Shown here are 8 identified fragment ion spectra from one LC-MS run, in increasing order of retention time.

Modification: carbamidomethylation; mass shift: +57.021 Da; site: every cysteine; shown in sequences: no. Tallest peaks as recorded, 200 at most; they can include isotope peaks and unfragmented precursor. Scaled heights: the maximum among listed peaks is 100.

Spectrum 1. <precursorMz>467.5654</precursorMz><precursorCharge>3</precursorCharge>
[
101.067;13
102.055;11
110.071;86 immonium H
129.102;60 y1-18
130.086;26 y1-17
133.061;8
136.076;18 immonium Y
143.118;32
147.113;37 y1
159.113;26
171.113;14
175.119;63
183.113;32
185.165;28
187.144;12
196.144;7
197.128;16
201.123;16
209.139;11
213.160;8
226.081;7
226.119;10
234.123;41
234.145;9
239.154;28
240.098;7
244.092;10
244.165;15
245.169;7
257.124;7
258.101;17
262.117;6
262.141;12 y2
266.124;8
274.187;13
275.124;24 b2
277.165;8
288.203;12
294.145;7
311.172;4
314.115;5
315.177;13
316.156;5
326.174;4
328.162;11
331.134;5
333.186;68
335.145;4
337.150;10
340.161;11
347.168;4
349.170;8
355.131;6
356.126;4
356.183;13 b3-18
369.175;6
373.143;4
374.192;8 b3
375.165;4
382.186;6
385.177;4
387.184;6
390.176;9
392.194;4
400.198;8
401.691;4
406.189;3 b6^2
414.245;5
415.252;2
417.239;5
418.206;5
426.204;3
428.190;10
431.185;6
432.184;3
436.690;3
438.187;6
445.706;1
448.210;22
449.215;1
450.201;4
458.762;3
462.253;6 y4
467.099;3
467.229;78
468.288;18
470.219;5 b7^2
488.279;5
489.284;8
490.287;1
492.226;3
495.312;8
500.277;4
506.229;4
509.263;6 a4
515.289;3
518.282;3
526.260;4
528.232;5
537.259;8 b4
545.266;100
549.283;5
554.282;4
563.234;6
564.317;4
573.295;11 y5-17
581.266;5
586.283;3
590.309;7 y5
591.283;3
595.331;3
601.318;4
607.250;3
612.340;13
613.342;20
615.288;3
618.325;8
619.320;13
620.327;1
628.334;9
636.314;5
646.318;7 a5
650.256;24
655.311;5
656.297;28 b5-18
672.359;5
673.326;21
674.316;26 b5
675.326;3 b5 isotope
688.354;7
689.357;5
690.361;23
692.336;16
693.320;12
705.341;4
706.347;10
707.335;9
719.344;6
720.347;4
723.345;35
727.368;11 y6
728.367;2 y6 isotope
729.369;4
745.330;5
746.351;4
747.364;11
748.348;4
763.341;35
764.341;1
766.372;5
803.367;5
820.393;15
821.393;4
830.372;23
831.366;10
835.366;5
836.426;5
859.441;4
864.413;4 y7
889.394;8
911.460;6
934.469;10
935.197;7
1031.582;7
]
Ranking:
#1 HHVYHHQSLDK (confidence 99%)
PTMs: none
Precursor mass error: -0.1 ppm
Share of listed intensity explained: 21%
Residues the ladder does not order: S8-L9
Likely interfering peptide: NFQPDTGR [z=2] - y1 (175.119) | b2 (262.117) | y3 (333.186) | b3 (390.176) | y4 (448.210) | y5 (545.266) | y6 (673.326) | y7 (820.393)

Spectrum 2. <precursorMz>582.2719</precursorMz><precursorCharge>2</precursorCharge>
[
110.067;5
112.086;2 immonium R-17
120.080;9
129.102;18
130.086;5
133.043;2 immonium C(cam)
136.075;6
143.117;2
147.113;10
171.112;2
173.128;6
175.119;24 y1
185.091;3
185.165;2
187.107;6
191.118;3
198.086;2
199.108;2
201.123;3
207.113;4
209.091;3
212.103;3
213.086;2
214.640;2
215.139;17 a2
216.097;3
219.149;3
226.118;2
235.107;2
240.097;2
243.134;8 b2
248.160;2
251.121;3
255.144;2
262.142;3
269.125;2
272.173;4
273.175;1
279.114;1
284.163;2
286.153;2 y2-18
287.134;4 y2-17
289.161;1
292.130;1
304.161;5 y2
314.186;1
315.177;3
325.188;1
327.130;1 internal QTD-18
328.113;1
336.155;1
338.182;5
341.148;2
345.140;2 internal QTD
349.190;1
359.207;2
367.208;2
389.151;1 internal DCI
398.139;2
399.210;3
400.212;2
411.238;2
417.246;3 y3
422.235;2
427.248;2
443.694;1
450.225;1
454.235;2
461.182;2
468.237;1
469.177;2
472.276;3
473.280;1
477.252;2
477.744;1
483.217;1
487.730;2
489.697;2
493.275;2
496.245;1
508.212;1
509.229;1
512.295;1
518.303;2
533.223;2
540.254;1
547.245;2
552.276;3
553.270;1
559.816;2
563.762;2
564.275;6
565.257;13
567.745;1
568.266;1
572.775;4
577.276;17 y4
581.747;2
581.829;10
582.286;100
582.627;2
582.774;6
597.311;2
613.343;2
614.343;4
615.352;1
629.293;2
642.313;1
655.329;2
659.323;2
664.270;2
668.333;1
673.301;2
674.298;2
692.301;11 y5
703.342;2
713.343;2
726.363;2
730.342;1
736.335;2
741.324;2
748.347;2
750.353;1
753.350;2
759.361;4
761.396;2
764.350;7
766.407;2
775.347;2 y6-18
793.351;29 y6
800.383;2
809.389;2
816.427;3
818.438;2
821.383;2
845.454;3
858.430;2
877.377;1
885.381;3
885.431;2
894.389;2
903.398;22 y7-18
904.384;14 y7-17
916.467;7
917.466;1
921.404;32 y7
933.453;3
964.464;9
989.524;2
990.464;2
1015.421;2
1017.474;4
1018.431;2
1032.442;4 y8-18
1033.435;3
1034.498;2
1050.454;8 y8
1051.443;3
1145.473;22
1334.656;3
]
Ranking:
#1 LEQTDCIER (confidence 99%)
PTMs: only the fixed ones
Precursor mass error: +0.4 ppm
Share of listed intensity explained: 30%
Residues the ladder does not order: none

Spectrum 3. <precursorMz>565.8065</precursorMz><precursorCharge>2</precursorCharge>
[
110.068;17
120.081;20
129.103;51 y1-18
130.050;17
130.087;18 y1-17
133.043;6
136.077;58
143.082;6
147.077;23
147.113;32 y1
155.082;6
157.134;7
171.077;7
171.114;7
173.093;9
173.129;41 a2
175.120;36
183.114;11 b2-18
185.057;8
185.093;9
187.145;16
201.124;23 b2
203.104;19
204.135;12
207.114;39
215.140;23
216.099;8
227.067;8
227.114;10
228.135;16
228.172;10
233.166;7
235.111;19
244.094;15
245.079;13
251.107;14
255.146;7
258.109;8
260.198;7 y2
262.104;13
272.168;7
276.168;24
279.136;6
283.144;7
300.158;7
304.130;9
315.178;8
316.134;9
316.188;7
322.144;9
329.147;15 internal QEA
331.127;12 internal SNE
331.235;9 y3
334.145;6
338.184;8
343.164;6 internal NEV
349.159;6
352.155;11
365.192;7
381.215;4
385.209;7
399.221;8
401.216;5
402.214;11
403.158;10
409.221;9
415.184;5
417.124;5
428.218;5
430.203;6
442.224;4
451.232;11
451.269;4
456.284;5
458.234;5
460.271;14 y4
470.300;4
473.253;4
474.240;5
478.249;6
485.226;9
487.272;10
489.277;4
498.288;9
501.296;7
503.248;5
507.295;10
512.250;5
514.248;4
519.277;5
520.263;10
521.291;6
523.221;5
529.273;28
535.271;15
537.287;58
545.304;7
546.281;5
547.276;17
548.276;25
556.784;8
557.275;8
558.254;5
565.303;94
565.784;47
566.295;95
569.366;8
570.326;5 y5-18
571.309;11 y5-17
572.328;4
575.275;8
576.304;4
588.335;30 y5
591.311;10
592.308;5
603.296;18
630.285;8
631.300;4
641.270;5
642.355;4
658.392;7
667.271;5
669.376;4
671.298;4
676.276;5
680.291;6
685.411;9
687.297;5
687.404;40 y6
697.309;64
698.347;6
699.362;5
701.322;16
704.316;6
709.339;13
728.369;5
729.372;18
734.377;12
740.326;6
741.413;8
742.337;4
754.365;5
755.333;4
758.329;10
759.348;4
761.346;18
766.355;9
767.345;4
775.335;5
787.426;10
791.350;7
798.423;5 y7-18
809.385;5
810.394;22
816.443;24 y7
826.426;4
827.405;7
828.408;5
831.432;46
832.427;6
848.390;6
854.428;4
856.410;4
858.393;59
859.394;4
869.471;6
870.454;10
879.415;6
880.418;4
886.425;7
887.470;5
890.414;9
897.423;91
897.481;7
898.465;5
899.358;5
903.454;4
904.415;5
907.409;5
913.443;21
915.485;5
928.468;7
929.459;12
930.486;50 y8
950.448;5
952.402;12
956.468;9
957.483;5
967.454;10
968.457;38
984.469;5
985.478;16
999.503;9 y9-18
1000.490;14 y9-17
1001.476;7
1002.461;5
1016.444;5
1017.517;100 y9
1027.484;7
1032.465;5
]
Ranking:
#1 ISNEVQEAIK (confidence 99%)
PTMs: none
Precursor mass error: +0.5 ppm
Share of listed intensity explained: 20%
Residues the ladder does not order: none
Likely interfering peptide: YASICQAYR [z=2] - y1 (175.120) | y2 (338.184) | y3 (409.221) | y5 (697.309) | y6 (810.394) | y7 (897.423) | y8 (968.457)

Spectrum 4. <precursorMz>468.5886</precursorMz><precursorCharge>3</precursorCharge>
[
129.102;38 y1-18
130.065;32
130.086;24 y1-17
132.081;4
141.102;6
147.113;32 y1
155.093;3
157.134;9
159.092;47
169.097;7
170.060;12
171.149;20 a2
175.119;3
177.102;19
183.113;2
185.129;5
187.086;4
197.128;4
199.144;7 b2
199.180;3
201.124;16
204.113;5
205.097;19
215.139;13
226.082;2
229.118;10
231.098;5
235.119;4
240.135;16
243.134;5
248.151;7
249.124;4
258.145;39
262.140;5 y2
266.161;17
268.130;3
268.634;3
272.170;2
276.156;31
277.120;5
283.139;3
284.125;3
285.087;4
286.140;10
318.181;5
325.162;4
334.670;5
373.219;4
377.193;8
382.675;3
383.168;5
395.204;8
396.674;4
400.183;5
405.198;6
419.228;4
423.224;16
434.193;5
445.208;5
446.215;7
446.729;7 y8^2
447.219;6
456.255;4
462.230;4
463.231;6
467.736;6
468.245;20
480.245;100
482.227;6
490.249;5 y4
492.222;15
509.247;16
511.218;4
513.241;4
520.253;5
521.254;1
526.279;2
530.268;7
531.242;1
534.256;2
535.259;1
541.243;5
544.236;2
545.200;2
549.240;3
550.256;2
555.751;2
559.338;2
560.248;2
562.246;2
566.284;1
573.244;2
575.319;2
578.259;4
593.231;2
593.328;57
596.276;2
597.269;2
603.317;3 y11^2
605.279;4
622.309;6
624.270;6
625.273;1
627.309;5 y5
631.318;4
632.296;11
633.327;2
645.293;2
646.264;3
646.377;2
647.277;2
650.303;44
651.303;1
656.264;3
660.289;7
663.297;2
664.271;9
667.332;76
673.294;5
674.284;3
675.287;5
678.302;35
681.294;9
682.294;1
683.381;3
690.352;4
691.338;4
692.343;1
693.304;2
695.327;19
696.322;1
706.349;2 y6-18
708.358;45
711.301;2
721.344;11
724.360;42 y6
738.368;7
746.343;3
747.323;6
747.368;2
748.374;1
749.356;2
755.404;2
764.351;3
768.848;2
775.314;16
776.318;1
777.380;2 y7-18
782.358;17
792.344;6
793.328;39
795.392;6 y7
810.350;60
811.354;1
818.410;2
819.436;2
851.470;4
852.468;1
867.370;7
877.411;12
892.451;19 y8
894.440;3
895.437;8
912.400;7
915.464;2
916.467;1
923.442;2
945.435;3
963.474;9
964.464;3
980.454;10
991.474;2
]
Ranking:
#1 VVEIAPAPHLDDK (confidence 90%)
PTMs: none
Precursor mass error: -1.2 ppm
Share of listed intensity explained: 14%
Residues the ladder does not order: E3-A5, L10-D11
Likely interfering peptide: HKENWDIGFEK [z=3] - b2 (266.161) | y2 (276.156) | b3 (395.204) | y3 (423.224) | y4 (480.245) | b4 (509.247) | y5 (593.328) | b5 (695.327) | y6 (708.358) | b6 (810.350) | y7 (894.440) | b7 (923.442) | b8 (980.454)

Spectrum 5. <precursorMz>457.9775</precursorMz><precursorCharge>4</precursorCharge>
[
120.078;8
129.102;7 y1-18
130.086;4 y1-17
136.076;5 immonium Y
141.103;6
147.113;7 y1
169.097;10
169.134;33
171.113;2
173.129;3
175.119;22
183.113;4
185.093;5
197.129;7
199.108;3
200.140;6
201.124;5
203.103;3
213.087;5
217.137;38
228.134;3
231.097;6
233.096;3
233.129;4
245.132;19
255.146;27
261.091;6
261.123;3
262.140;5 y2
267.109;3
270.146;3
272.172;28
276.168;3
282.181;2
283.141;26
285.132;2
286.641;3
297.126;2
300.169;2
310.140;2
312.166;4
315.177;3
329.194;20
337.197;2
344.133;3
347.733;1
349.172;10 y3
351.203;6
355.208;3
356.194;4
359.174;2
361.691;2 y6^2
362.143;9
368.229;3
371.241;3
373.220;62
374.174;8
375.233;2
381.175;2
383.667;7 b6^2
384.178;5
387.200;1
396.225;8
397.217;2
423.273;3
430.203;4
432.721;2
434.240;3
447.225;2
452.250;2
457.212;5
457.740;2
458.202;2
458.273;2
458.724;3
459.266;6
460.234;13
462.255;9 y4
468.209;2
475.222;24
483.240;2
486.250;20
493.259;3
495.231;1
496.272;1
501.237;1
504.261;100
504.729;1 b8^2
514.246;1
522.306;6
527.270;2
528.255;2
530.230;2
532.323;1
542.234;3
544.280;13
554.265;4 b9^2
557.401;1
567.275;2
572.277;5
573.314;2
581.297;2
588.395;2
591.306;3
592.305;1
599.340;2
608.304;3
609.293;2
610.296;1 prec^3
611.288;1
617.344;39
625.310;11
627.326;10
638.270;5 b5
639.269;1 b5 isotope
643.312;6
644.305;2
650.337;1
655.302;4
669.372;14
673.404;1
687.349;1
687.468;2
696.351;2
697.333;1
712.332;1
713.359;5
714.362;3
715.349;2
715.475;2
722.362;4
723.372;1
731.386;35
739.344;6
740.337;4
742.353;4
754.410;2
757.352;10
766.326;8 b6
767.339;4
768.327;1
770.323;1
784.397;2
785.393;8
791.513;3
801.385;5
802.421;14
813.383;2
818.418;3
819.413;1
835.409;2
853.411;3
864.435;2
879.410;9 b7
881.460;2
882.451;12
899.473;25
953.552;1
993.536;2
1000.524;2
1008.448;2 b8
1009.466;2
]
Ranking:
#1 SHHFEQLEVPYLSDK (confidence 90%)
PTMs: none
Precursor mass error: +0.9 ppm
Share of listed intensity explained: 8%
Residues the ladder does not order: S1-E5, P10-Y11
Likely interfering peptide: LMETPANLMTPR [z=3] - y1 (175.119) | b2 (245.132) | y2 (272.172) | y3 (373.220) | b3 (374.174) | b4 (475.222) | y4 (504.261) | b5 (572.277) | y5 (617.344) | b6 (643.312) | y6 (731.386) | b7 (757.352) | y7 (802.421) | y8 (899.473) | y9 (1000.524)

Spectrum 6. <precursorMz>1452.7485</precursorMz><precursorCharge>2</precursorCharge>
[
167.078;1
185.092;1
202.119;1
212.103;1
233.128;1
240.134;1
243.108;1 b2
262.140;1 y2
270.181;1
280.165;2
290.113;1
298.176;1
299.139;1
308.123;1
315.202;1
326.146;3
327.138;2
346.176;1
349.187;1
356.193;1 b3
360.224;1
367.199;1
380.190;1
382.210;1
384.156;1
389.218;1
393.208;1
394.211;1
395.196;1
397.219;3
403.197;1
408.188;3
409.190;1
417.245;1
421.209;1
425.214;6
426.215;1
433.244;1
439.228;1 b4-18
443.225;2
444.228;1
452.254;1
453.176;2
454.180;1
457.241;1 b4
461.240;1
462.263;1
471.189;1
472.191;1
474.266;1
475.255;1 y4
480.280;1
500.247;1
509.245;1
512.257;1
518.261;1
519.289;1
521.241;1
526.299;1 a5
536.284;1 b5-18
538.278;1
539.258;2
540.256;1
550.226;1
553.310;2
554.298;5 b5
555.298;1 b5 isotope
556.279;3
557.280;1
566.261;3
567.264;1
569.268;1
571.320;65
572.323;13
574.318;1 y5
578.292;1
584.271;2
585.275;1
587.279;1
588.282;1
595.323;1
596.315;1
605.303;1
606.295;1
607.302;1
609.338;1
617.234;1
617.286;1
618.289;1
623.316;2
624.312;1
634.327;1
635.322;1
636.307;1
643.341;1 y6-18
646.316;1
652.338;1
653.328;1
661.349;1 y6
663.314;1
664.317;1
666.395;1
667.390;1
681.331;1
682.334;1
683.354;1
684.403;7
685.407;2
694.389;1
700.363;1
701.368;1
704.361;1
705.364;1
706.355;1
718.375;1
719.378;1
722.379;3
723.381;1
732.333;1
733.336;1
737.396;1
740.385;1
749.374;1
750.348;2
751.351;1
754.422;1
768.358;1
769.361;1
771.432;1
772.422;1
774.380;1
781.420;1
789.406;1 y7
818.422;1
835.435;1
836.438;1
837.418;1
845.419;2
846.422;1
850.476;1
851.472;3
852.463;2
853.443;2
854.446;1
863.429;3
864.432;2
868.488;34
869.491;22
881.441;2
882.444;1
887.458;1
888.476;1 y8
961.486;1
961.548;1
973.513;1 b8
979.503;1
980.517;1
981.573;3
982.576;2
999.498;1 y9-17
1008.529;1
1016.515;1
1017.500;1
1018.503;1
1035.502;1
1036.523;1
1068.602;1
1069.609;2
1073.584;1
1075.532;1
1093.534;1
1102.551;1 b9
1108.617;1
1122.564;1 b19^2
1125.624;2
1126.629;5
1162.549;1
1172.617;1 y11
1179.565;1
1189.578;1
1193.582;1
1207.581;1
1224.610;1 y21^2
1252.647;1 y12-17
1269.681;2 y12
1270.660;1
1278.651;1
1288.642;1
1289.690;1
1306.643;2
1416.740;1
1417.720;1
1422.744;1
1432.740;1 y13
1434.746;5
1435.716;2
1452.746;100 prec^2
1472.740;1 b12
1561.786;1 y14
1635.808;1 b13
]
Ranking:
#1 NQLTPYKQEQLEYPGVQVQSVNVDK (confidence 90%)
PTMs: none
Precursor mass error: +5.5 ppm
Share of listed intensity explained: 28%
Residues the ladder does not order: N1-Q2, Y6-Q8, Q10-L11, G15-Q17, N22-V23, D24-K25

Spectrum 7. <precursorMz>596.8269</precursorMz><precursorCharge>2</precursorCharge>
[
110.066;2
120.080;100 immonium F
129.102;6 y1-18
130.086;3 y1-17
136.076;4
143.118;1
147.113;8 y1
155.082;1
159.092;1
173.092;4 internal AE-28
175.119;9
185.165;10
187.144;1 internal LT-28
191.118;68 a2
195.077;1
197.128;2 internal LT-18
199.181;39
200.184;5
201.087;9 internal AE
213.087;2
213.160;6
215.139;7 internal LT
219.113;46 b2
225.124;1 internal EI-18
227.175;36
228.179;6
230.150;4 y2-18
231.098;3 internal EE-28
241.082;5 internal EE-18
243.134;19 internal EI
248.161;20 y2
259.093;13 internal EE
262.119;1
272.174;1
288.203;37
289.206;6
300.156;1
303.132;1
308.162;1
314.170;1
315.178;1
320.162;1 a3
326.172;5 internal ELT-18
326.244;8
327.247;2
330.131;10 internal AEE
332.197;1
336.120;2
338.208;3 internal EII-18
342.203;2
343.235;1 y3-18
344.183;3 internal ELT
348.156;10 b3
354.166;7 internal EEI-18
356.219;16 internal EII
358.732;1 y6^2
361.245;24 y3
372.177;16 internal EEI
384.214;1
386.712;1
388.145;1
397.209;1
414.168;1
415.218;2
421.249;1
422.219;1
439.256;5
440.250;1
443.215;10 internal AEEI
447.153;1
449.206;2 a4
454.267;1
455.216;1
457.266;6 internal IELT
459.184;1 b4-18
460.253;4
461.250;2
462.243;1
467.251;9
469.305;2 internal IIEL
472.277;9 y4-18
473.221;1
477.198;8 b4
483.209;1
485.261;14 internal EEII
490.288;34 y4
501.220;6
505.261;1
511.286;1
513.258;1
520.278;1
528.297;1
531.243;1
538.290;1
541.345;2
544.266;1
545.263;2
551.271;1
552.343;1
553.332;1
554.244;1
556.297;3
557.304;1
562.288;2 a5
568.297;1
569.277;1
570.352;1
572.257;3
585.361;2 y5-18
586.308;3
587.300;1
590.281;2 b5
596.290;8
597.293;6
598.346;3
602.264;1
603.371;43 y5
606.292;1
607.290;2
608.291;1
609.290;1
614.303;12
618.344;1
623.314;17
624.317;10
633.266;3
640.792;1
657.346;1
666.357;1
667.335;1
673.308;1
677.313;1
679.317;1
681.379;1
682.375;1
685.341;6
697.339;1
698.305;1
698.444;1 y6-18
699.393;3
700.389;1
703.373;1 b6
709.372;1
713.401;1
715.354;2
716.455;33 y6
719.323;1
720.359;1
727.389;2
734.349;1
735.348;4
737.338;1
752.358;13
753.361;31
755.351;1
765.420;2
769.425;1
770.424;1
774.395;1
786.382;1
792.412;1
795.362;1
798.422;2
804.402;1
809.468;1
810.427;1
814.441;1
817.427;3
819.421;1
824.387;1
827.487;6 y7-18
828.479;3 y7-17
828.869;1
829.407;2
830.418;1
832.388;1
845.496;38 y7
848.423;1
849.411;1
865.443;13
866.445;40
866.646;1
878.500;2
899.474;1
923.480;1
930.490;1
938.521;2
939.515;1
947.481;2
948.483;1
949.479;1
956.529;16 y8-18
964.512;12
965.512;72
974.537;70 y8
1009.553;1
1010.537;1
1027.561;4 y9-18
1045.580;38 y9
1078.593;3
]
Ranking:
#1 FAEEIIELTK (confidence 99%)
PTMs: none
Precursor mass error: +0.5 ppm
Share of listed intensity explained: 57%
Residues the ladder does not order: none
Likely interfering peptide: LIVIEYGDLR [z=2] - y1 (175.119) | b2 (227.175) | y2 (288.203) | b3 (326.244) | y4 (460.253) | y5 (623.314) | y6 (752.358) | y7 (865.443) | y8 (964.512)

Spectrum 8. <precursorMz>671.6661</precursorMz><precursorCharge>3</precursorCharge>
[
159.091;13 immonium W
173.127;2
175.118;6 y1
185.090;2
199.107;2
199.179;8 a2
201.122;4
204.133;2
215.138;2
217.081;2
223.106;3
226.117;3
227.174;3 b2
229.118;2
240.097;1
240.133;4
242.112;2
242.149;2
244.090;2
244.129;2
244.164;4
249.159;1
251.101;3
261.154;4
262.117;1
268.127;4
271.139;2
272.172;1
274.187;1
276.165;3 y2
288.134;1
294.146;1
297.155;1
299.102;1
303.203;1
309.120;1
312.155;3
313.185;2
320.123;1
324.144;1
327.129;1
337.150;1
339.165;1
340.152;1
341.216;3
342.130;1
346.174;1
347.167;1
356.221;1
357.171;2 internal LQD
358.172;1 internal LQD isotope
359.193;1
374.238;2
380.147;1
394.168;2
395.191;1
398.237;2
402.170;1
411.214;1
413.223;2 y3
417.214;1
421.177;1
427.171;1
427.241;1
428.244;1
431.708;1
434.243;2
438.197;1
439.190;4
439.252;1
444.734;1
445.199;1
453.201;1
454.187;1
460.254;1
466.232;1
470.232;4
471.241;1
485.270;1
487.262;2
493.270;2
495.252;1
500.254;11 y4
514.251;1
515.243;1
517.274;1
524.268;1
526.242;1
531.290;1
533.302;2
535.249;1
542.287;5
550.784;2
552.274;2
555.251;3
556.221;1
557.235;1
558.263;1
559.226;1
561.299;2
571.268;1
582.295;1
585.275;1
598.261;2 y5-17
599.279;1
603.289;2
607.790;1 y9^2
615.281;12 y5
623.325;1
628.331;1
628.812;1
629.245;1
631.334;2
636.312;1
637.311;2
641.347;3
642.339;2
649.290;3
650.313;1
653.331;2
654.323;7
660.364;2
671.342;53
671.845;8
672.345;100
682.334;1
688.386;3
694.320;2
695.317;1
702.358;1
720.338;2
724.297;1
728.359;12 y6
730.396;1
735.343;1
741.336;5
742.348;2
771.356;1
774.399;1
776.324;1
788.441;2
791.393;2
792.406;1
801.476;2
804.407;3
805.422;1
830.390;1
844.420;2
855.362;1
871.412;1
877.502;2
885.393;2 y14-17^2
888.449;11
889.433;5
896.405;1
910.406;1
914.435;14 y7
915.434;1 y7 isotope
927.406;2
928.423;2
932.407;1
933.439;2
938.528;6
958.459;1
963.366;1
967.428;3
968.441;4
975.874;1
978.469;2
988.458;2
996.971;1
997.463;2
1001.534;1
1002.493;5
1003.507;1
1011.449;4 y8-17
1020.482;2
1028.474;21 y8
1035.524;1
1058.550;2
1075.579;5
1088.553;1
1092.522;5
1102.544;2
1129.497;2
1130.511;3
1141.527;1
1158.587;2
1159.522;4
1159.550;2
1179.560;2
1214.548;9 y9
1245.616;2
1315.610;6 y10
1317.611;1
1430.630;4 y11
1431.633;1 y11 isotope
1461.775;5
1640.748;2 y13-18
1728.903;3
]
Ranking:
#1 ILQDLDTWNWLDSHTR (confidence 99%)
PTMs: none
Precursor mass error: +0.6 ppm
Share of listed intensity explained: 22%
Residues the ladder does not order: Q3-L5

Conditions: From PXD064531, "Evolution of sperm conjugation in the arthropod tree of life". The study traces how sperm conjugation evolved across arthropods and uses comparative proteomics of spermatostyles (sperm conjugate structures) from true bugs to test for molecular convergence with beetles. Spermatostyles pooled from several males were prepared in two replicate samples per species, each split into four gel slices. The sample: organism: Cuerna striata; material: spermatostyles (pooled from several males); extract: SDS-PAGE gel slice, in-gel tryptic digest; fraction: gel slice 2. Protein digestion was performed with trypsin. Measured on Orbitrap Fusion Lumos.